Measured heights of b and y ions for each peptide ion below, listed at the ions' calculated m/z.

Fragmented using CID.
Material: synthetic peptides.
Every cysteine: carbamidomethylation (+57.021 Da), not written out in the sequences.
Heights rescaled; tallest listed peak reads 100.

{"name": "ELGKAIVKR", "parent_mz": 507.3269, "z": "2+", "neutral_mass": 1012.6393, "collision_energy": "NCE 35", "peaks": [[884.604,1,"y8"],[839.535,7,"b8"],[771.520,8,"y7"],[714.498,11,"y6"],[711.440,3,"b7"],[612.372,3,"b6"],[586.404,28,"y5"],[515.366,10,"y4"],[499.287,100,"b5"],[442.806,17,"y8^2+"],[428.250,11,"b4"],[420.271,1,"b8^2+"],[402.282,11,"y3"],[386.264,22,"y7^2+"],[357.753,5,"y6^2+"],[356.224,2,"b7^2+"],[306.689,1,"b6^2+"],[303.214,4,"y2"],[300.155,2,"b3"],[258.187,1,"y4^2+"],[250.147,1,"b5^2+"],[243.134,3,"b2"],[214.629,1,"b4^2+"],[175.119,13,"y1"]]}

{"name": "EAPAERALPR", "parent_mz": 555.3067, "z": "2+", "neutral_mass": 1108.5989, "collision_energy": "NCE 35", "peaks": [[980.564,1,"y9"],[935.495,4,"b9"],[909.526,1,"y8"],[838.442,7,"b8"],[812.474,1,"y7"],[741.437,1,"y6"],[725.358,3,"b7"],[654.321,2,"b6"],[612.394,3,"y5"],[498.219,2,"b5"],[490.785,100,"y9^2+"],[468.251,1,"b9^2+"],[456.293,7,"y4"],[455.267,19,"y8^2+"],[419.725,1,"b8^2+"],[406.741,1,"y7^2+"],[385.256,3,"y3"],[371.222,1,"y6^2+"],[369.177,1,"b4"],[363.182,1,"b7^2+"],[306.701,13,"y5^2+"],[298.140,2,"b3"],[272.172,6,"y2"],[201.087,1,"b2"],[175.119,2,"y1"]]}

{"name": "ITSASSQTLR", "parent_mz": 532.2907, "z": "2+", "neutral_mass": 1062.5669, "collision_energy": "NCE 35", "peaks": [[950.490,10,"y9"],[889.463,3,"b9"],[849.442,100,"y8"],[776.378,2,"b8"],[762.410,18,"y7"],[691.373,96,"y6"],[675.331,3,"b7"],[604.341,24,"y5"],[547.272,4,"b6"],[517.309,8,"y4"],[475.749,32,"y9^2+"],[460.240,5,"b5"],[425.225,11,"y8^2+"],[389.251,8,"y3"],[373.208,16,"b4"],[346.190,2,"y6^2+"],[302.171,1,"b3"],[288.203,5,"y2"],[215.139,24,"b2"],[175.119,3,"y1"]]}

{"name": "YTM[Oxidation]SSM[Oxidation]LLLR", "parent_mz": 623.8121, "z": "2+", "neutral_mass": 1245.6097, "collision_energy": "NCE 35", "peaks": [[1083.554,3,"y9"],[1072.505,29,"b9"],[982.506,73,"y8"],[959.421,25,"b8"],[846.337,12,"b7"],[835.471,100,"y7"],[748.439,35,"y6"],[733.253,7,"b6"],[661.407,23,"y5"],[586.218,20,"b5"],[542.280,51,"y9^2+"],[514.371,20,"y4"],[499.186,12,"b4"],[491.757,98,"y8^2+"],[418.239,1,"y7^2+"],[412.154,17,"b3"],[401.287,33,"y3"],[374.723,1,"y6^2+"],[331.207,1,"y5^2+"],[288.203,38,"y2"],[265.118,17,"b2"],[175.119,2,"y1"]]}

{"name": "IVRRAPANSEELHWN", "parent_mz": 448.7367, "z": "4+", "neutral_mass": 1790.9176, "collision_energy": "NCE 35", "peaks": [[914.400,1,"y7"],[878.532,1,"b8"],[830.439,1,"b14^2+"],[827.368,1,"y6"],[790.390,1,"y13^2+"],[764.489,1,"b7"],[737.400,1,"b13^2+"],[712.339,1,"y12^2+"],[698.326,41,"y5"],[693.452,1,"b6"],[668.870,1,"b12^2+"],[634.289,1,"y11^2+"],[612.328,12,"b11^2+"],[598.770,1,"y10^2+"],[596.399,1,"b5"],[569.283,25,"y4"],[560.285,3,"y14^3+"],[553.962,7,"b14^3+"],[550.244,3,"y9^2+"],[547.807,34,"b10^2+"],[527.262,1,"y13^3+"],[525.362,2,"b4"],[491.936,17,"b13^3+"],[483.286,40,"b9^2+"],[475.229,2,"y12^3+"],[457.704,4,"y7^2+"],[456.199,6,"y3"],[439.770,100,"b8^2+"],[414.188,2,"y6^2+"],[408.555,19,"b11^3+"],[382.748,3,"b7^2+"],[369.261,1,"b3"],[365.540,39,"b10^3+"],[349.666,5,"y5^2+"],[347.230,1,"b6^2+"],[322.526,2,"b9^3+"],[319.140,3,"y2"],[293.515,1,"b8^3+"],[285.145,4,"y4^2+"],[263.185,1,"b4^2+"],[255.501,1,"b7^3+"],[213.160,1,"b2"],[199.471,4,"b5^3+"],[185.134,1,"b3^2+"],[133.061,1,"y1"]]}

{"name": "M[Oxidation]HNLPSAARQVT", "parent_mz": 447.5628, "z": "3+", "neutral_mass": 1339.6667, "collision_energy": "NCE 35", "peaks": [[994.489,1,"b9"],[838.388,1,"b8"],[829.453,1,"y8"],[767.350,1,"b7"],[732.400,3,"y7"],[696.313,2,"b6"],[645.368,5,"y6"],[611.311,100,"b11^2+"],[574.331,18,"y5"],[561.777,23,"b10^2+"],[528.793,1,"y10^2+"],[512.229,14,"b4"],[503.294,7,"y4"],[497.748,4,"b9^2+"],[471.772,1,"y9^2+"],[419.697,7,"b8^2+"],[415.230,14,"y8^2+"],[399.145,2,"b3"],[384.179,14,"b7^2+"],[366.704,2,"y7^2+"],[348.660,8,"b6^2+"],[347.193,1,"y3"],[323.188,5,"y6^2+"],[305.144,5,"b5^2+"],[287.669,2,"y5^2+"],[285.102,2,"b2"],[256.618,1,"b4^2+"],[252.150,1,"y4^2+"],[219.134,3,"y2"],[200.076,1,"b3^2+"],[120.066,1,"y1"]]}

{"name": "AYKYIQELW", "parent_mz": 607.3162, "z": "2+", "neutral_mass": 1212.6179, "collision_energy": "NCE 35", "peaks": [[1142.588,1,"y8"],[1009.535,100,"b8"],[979.525,8,"y7"],[896.451,19,"b7"],[851.430,13,"y6"],[767.409,15,"b6"],[688.366,2,"y5"],[639.350,23,"b5"],[575.282,19,"y4"],[571.798,1,"y8^2+"],[526.266,3,"b4"],[505.271,16,"b8^2+"],[448.729,5,"b7^2+"],[447.224,6,"y3"],[384.208,1,"b6^2+"],[363.203,6,"b3"],[320.179,1,"b5^2+"],[318.181,8,"y2"],[235.108,2,"b2"],[205.097,29,"y1"]]}

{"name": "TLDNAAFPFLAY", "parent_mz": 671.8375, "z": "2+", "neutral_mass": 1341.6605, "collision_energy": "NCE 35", "peaks": [[1161.594,23,"b11"],[1128.536,1,"y10"],[1090.557,26,"b10"],[1013.509,1,"y9"],[977.473,5,"b9"],[899.466,1,"y8"],[830.404,1,"b8"],[828.429,10,"y7"],[757.392,85,"y6"],[733.352,55,"b7"],[610.324,100,"y5"],[586.283,41,"b6"],[515.246,8,"b5"],[513.271,1,"y4"],[444.209,1,"b4"],[366.202,3,"y3"],[330.166,1,"b3"],[253.118,11,"y2"],[215.139,1,"b2"]]}